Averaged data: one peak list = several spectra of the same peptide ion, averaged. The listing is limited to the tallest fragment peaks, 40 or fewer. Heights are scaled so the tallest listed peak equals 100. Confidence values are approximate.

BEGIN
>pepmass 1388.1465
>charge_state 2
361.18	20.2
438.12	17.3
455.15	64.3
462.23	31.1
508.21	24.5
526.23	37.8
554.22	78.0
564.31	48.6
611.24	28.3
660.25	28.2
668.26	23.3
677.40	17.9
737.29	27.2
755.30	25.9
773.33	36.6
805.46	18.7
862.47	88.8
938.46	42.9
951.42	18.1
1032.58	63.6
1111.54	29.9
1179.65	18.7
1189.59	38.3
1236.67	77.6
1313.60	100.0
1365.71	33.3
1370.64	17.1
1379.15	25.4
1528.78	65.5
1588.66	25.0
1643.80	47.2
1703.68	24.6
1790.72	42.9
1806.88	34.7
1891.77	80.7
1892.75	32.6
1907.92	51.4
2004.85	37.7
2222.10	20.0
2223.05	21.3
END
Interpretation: Q(-17.03)NGDGVGGSITYDYEGFGIGGAISSSKR
Match confidence: 99%
Modified residues: cyclisation to pyroglutamate on Q1
Chemical formula: C119H179N33O44
Share of listed intensity explained: 64%
From protein: Outer membrane porin C (ompC, P06996)
Protein's organism: Escherichia coli
Labelled peaks:
y5	564.31
y6	677.40
y8	805.46
y9	862.47
y11	1032.58
y12	1179.65
y13	1236.67
y14	1365.71
y15	1528.78
y16	1643.80
y17	1806.88
y18	1907.92
y22	2222.10
y22++	1111.54
y24++	1189.59
b5	455.15
b6	554.22
b7	611.24
b8	668.26
b9	755.30
b5-NH3	438.12
b9-H2O	737.29
b11-H2O	951.42
a6	526.23
precursor-H2O++	1379.15

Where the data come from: Material from Escherichia coli was analysed. Precursors were fragmented using HCD.